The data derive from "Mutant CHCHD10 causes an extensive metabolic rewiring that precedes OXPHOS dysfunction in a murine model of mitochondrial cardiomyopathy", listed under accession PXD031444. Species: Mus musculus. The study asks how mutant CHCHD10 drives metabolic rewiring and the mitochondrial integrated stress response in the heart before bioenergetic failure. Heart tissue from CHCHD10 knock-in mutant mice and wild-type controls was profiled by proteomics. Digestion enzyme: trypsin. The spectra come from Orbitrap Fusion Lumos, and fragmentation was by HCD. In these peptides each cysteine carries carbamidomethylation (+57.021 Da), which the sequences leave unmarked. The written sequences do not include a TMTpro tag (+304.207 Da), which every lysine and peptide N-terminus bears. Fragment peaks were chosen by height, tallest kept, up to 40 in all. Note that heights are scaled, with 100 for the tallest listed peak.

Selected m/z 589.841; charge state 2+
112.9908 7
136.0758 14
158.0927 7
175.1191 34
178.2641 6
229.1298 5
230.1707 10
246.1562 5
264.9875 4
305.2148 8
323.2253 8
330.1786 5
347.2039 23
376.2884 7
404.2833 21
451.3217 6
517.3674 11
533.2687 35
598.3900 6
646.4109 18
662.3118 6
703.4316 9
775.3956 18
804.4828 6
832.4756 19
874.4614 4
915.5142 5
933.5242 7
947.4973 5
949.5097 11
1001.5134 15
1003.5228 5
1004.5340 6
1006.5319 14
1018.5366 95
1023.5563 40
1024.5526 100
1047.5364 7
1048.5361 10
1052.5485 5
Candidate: VLEGETAR
Posterior probability: 0.99
Alternatives: none
Modifications: only the fixed ones
Elemental formula: C44[13C]7H88N12[15N]2O17
Explained intensity: 40%
Bonds covered: 7 of 7
From protein: Titin (Ttn, A2ASS6)
Position in protein: 1858-1865
Protein's organism: Mus musculus
Labelled peaks:
y5: 533.27
y1: 175.12
y3: 347.20
b1: 404.28
b5: 832.48
y7: 775.40
b3: 646.41
b2: 517.37
b4: 703.43
tag ion: 305.21
y1-NH3: 158.09
a1: 376.29
b6: 933.52
y6: 662.31
a5: 804.48
y2: 246.16
y2-NH3: 229.13
y3-NH3: 330.18
b6-H2O: 915.51